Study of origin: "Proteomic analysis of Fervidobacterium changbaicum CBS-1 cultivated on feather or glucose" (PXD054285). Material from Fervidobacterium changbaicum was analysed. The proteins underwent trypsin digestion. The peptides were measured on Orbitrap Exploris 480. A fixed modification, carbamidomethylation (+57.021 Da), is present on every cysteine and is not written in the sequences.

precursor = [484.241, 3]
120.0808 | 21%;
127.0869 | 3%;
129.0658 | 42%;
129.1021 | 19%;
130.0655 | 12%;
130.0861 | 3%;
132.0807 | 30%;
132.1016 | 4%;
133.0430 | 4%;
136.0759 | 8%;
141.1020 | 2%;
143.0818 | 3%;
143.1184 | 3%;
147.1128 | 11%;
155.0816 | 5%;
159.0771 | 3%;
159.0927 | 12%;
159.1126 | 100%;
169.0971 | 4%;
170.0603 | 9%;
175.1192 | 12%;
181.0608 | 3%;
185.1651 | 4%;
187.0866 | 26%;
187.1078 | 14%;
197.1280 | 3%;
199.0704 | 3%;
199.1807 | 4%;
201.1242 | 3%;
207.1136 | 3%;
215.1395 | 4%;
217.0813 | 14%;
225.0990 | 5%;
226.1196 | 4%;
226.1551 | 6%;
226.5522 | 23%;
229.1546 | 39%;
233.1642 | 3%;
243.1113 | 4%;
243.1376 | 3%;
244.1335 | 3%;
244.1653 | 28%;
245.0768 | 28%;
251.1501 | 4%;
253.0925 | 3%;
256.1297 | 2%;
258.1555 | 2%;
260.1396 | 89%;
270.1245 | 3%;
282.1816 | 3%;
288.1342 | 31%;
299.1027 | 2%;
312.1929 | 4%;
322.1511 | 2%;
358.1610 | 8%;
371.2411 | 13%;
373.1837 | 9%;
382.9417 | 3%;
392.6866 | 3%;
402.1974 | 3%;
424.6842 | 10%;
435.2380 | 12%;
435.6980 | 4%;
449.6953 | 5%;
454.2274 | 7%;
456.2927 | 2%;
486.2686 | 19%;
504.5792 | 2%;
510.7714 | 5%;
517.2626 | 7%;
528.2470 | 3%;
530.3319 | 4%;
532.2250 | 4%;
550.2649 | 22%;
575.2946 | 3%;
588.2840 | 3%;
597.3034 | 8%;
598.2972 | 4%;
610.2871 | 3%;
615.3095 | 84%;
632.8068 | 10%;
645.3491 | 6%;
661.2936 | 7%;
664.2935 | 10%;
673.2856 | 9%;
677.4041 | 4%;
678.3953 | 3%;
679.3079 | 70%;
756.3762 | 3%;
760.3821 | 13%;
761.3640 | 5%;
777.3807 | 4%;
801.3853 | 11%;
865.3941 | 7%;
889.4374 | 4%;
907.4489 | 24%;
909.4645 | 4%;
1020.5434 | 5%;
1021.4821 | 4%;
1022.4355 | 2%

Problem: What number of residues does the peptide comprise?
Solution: 13 residues long.

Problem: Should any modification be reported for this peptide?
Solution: Modifications to report: none.

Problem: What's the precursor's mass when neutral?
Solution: M = (m/z − 1.00728) × 3 = 1449.701 Da.

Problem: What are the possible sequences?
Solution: SVDEIFDKSGEPK (high, 99%)

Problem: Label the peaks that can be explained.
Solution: 120.0808 [immonium F], 129.1021 [y1-H2O], 130.0861 [y1-NH3], 147.1128 [y1], 159.1126 [a2], 169.0971 [b2-H2O], 187.1078 [b2], 226.1551 [y2-H2O], 244.1653 [y2], 358.1610 [internal-DEI], 402.1974 [internal-KSGE], 454.2274 [y8²⁺], 510.7714 [y9²⁺], 517.2626 [y5], 575.2946 [y10²⁺], 632.8068 [y11²⁺], 760.3821 [y7], 889.4374 [y8-H2O], 907.4489 [y8], 1020.5434 [y9], 1021.4821 [b9]

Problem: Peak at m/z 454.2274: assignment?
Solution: m/z 454.2274: y8²⁺, the last 8 residues (FDKSGEPK), charge 2+.

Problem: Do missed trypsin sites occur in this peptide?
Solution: n = 1; after K8.

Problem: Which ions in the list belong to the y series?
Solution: y1, y2, y5, y7, y8, y9, y10 and y11.